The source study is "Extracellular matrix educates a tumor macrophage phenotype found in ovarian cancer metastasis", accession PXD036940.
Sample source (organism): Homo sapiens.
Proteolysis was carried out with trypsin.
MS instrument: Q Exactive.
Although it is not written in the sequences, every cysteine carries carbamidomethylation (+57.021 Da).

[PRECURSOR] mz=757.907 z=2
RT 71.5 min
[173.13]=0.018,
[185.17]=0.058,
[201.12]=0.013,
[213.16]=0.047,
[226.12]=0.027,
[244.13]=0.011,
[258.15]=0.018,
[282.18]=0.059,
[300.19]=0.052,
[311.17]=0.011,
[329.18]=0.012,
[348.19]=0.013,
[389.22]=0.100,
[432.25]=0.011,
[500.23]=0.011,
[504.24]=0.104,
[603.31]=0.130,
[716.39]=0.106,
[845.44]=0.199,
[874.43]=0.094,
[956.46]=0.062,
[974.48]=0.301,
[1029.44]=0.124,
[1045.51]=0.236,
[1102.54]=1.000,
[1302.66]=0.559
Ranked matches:
1) LVSIGAEEIVDGNAK, probability 0.99
Calculated monoisotopic mass: 1513.7988 Da | Intensity explained: 89% | Bond coverage: 10 of 14 | Source protein: Alpha-actinin-4 (ACTN4, O43707) | Protein positions: 126-140 | Species: Homo sapiens | Neutral mass: 1513.799 Da | Residues whose order the peaks leave open: L1-V2, G12-K15
Assignments:
[173.13]=0.018 ?,
[185.17]=0.058 a2,
[201.12]=0.013 y2-NH3,
[213.16]=0.047 b2,
[226.12]=0.027 ?,
[244.13]=0.011 ?,
[258.15]=0.018 internal SIG,
[282.18]=0.059 b3-H2O,
[300.19]=0.052 b3,
[311.17]=0.011 ?,
[329.18]=0.012 internal SIGA,
[348.19]=0.013 ?,
[389.22]=0.100 y4,
[432.25]=0.011 ?,
[500.23]=0.011 ?,
[504.24]=0.104 y5,
[603.31]=0.130 y6,
[716.39]=0.106 y7,
[845.44]=0.199 y8,
[874.43]=0.094 ?,
[956.46]=0.062 ?,
[974.48]=0.301 y9,
[1029.44]=0.124 ?,
[1045.51]=0.236 y10,
[1102.54]=1.000 y11,
[1302.66]=0.559 y13